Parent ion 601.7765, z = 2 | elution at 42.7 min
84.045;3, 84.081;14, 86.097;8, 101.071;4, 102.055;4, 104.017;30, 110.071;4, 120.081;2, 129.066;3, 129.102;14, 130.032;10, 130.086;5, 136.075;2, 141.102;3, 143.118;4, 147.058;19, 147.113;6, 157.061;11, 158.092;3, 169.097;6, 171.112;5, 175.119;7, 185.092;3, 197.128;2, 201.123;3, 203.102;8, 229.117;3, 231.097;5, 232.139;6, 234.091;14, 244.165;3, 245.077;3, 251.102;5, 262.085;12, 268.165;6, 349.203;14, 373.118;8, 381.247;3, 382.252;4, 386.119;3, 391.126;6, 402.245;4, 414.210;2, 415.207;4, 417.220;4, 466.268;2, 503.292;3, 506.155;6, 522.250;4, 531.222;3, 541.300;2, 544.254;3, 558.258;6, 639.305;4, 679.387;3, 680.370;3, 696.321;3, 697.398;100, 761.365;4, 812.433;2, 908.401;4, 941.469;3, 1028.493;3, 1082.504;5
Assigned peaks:
175.119 → y1
232.139 → y2
402.245 → y4
503.292 → y5
697.398 → y7
349.203 → y7++
812.433 → y8
941.469 → y9
1028.493 → y10
262.085 → b2
391.126 → b3
506.155 → b4
158.092 → y1-NH3
679.387 → y7-H2O
680.370 → y7-NH3
373.118 → b3-H2O
147.058 → a1
234.091 → a2
143.118 → int(GI-CO)
171.112 → int(GI)
245.077 → int(ED)
466.268 → int(PPTGI)
84.045 → immonium E-H2O
86.097 → immonium L/I
102.055 → immonium E
Rank 1: C(pam)SEDPPTGIGR
Estimated probability: 90%
Modified residues: propionamide on C1
Calculated mass: 1201.5397 Da
Error: -1.1 ppm
Share of listed intensity explained: 54%
Bonds covered: 8 of 10
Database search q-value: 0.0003
Source protein: Leucine zipper protein 1 (Luzp1, Q8R4U7)
Residues: 928-938
Protein's organism: Mus musculus
Neutral mass: 1201.538 Da
Residues the ladder does not order: G8-I9

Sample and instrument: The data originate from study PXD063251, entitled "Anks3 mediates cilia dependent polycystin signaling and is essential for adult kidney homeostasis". Sample: Mus musculus. The peptides result from digestion with trypsin. Spectra from Q Exactive Plus.